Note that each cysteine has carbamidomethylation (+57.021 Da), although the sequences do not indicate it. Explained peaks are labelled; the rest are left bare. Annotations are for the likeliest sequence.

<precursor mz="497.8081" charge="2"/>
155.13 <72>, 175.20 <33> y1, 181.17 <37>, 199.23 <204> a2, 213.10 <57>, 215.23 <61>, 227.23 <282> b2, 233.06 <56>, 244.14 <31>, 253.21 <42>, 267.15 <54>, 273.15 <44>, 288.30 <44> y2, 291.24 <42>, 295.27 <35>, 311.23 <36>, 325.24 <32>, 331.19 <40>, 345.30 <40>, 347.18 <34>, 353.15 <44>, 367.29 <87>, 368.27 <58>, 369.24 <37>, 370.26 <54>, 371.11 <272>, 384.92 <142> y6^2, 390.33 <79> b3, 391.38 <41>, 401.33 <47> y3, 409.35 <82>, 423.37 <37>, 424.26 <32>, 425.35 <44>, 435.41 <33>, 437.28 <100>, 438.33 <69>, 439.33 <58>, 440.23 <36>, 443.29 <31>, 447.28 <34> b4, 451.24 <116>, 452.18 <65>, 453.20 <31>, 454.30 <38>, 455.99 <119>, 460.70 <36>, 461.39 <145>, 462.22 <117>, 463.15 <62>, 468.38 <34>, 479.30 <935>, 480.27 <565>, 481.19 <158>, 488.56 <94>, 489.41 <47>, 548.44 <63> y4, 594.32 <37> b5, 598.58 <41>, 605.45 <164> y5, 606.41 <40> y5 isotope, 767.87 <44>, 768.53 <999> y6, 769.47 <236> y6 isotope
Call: LLYGFLIR
Estimated confidence: 0.99
Mods: none; Formula: C50H79N11O10; Monoisotopic mass: 993.6011 Da; Precursor error: +0.5 ppm; Share of listed intensity explained: 35%; Bonds covered: 6 of 7; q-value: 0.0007; Source protein: Nicastrin (NCSTN, F6YW17); Location: 514-521; Protein's organism: Equus caballus; Precursor neutral mass: 993.602 Da

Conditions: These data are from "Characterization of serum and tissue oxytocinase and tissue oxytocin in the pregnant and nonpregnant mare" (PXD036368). The sample derives from Equus caballus. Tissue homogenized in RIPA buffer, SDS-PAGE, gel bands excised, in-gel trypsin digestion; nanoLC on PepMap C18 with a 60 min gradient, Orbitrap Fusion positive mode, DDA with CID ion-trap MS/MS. The protease used was trypsin. The spectra were recorded on Orbitrap Fusion. Fragment masses are of low resolution, good to about 0.5 m/z.